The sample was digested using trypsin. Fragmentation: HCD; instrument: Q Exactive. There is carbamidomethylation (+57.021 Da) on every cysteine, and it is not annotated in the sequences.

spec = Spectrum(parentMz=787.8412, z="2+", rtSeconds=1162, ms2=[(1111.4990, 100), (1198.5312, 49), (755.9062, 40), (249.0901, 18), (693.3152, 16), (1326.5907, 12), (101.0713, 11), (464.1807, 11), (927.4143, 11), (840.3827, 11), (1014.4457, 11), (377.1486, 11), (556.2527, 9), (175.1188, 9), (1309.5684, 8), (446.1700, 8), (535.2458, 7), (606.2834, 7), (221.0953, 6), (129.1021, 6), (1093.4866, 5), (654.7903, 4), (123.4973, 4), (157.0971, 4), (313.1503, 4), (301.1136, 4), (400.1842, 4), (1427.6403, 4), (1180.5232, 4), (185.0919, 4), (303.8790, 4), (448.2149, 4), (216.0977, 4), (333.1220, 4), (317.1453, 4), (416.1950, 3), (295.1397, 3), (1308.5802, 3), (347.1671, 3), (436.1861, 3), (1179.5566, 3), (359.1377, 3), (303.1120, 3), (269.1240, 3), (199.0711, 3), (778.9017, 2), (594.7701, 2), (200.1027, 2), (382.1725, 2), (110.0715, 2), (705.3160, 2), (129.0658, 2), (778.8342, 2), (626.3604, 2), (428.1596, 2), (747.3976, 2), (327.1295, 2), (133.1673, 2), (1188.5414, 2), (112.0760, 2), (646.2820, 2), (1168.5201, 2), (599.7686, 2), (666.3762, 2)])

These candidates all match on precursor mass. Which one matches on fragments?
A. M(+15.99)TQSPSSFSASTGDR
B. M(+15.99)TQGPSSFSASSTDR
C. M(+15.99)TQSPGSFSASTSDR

A: M(+15.99)TQSPSSFSASTGDR.

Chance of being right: 0.99
Peak annotations: {"imm Q": 101.07, "y1": 175.12, "b2-CH4SO": 185.09, "int QS": 216.10, "a2": 221.10, "b2": 249.09, "b3-CH4SO": 313.15, "int TQS": 317.15, "y3": 347.17, "b3-H2O": 359.14, "b3": 377.15, "b4-CH4SO": 400.18, "a4": 436.19, "b4-H2O": 446.17, "y4": 448.21, "b4": 464.18, "y5": 535.25, "y11 2+": 556.25, "y12 2+": 599.77, "y6": 606.28, "y13-H2O 2+": 654.79, "y7": 693.32, "y14-H2O 2+": 705.32, "precursor-H2O 2+": 778.83, "y8": 840.38, "y9": 927.41, "y10": 1014.45, "y11-H2O": 1093.49, "y11": 1111.50, "y12-H2O": 1180.52, "y12": 1198.53, "y13-H2O": 1308.58, "y13-NH3": 1309.57, "y13": 1326.59, "y14": 1427.64}